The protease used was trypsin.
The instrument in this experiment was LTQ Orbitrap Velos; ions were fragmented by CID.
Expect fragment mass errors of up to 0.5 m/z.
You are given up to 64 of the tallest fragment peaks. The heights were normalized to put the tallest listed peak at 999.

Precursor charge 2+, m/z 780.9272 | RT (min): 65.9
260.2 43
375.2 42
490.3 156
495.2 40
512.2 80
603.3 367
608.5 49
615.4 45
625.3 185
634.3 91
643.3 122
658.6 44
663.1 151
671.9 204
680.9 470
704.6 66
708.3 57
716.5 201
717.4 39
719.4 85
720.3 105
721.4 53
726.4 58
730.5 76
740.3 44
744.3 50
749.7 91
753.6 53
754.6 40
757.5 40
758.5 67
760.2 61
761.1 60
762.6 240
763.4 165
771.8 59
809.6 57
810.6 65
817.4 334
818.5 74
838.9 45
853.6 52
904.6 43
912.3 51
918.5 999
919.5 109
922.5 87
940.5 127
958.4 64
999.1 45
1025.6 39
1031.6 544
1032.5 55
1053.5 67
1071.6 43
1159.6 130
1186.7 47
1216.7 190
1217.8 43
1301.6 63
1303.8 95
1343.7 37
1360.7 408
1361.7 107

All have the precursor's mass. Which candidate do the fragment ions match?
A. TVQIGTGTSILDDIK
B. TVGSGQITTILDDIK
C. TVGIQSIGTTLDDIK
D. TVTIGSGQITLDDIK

B.

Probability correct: 0.99
Peaks accounted for: 260.2 = y2 | 375.2 = y3 | 490.3 = y4 | 512.2 = b6-H2O | 603.3 = y5 | 615.4 = a7 | 625.3 = b7-H2O | 643.3 = b7 | 671.9 = y13-H2O 2+ | 680.9 = y13 2+ | 716.5 = y6 | 717.4 = y6 isotope | 726.4 = b8-H2O | 730.5 = y14 2+ | 744.3 = b8 | 817.4 = y7 | 818.5 = y7 isotope | 918.5 = y8 | 919.5 = y8 isotope | 940.5 = b10-H2O | 958.4 = b10 | 1031.6 = y9 | 1032.5 = y9 isotope | 1053.5 = b11-H2O | 1071.6 = b11 | 1159.6 = y10 | 1186.7 = b12 | 1216.7 = y11 | 1217.8 = y11 isotope | 1301.6 = b13 | 1303.8 = y12 | 1343.7 = y13-NH3 | 1360.7 = y13 | 1361.7 = y13 isotope